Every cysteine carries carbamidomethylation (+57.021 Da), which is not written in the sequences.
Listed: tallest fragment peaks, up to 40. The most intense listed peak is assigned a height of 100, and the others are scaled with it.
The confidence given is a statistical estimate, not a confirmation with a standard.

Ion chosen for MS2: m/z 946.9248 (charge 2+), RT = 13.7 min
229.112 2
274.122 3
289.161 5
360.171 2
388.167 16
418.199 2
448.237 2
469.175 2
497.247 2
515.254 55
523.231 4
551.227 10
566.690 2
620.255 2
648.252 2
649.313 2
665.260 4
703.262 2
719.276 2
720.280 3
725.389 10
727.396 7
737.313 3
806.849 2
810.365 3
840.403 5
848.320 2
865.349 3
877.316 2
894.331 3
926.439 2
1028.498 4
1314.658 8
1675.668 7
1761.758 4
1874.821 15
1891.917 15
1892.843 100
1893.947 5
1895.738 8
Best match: CINYNAESTDPIPEGGR
ID confidence: 0.99
Close rivals: none found
PTMs: only the fixed ones; Calculated mass: 1891.8370 Da; Error: -1.1 ppm; Intensity explained: 67%; Bonds covered: 8 of 16; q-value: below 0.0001; Organism: Akkermansia muciniphila; Residues whose order the peaks leave open: C1-I2, N5-E7, S8-D10, P11-I12, G15-R17
Annotation:
1892.843  parent
515.254  y5
388.167  b3
725.389  y7
551.227  b4
289.161  y3
1028.498  y10
523.231  a4
810.365  y15++
865.349  b7
274.122  b2
848.320  b7-NH3
360.171  a3
497.247  y5-H2O
418.199  y4
719.276  b6-NH3

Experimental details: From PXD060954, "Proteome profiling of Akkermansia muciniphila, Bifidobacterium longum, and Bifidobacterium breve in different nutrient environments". The sample was prepared from Akkermansia muciniphila ATCC BAA-835. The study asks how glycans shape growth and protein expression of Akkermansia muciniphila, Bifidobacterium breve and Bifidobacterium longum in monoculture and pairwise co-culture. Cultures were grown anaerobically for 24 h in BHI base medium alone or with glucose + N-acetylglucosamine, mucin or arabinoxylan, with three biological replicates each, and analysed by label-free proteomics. Experimental condition: strain: ATCC BAA-835; treatment: monoculture; medium: BHI base medium; material: cell pellet; time: 24 h. Cleavage enzyme: trypsin. Data were collected on timsTOF Pro.